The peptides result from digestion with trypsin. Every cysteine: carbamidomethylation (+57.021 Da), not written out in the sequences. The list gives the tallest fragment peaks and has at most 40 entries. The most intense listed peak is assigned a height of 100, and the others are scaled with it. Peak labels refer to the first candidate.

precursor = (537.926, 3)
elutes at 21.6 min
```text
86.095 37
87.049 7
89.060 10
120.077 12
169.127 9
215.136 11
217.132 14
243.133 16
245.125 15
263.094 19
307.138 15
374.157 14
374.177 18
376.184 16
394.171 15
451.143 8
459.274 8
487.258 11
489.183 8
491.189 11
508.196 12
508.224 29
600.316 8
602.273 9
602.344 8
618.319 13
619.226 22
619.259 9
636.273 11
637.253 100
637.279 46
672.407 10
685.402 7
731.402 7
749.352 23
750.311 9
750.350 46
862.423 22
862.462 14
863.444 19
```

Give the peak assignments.
imm(L/I): 86.095
internal EI: 243.133
y2: 307.138
b3: 374.177
internal IFD: 376.184
y3: 394.171
b4: 487.258
y4-NH3: 491.189
y4: 508.224
y5-H2O: 619.259
y5: 637.253
b6: 749.352
y6: 750.350
b7: 862.423
y7: 863.444

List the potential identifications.
#1 LMEIFDLIENSCK	confident

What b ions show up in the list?
b3, b4, b6 and b7.

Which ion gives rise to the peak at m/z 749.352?
You are looking at b6 at m/z 749.352, which corresponds to the first 6 residues (LMEIFD), charge 1+.